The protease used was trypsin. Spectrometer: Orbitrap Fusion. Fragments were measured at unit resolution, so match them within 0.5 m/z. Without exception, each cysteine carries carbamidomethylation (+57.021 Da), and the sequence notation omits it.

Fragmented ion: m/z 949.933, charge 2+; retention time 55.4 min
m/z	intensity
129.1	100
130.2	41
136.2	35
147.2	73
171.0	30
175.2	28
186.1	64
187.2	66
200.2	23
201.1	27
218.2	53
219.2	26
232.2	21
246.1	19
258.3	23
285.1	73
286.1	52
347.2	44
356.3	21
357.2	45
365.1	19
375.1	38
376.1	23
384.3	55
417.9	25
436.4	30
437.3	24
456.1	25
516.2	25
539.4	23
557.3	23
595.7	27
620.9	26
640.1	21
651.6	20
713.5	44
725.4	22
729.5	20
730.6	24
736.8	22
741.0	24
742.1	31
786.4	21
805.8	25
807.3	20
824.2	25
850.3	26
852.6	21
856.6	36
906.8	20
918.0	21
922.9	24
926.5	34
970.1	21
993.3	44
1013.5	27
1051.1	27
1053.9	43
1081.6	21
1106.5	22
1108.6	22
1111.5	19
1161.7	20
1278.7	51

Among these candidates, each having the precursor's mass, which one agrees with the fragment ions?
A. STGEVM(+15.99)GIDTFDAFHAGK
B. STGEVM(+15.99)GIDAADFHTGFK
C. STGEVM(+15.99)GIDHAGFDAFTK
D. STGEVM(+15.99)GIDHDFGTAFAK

Candidate D, STGEVM(+15.99)GIDHDFGTAFAK. The b and y ion matches total 10 for A, 12 for B, 12 for C and 15 for D.

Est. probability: 99%
Peak labels:
  129.1 y1-H2O
  147.2 y1
  218.2 y2 or a3
  1278.7 y12
  357.2 b4-H2O
  993.3 y9
  713.5 y13++
  347.2 y3-H2O or a4
  375.1 b4
  856.6 y8
  436.4 y4
  171.0 b2-H2O
  201.1 y2-NH3
  456.1 b5-H2O
  200.2 y2-H2O
  1108.6 y10
  640.1 y12++
  365.1 y3
  246.1 b3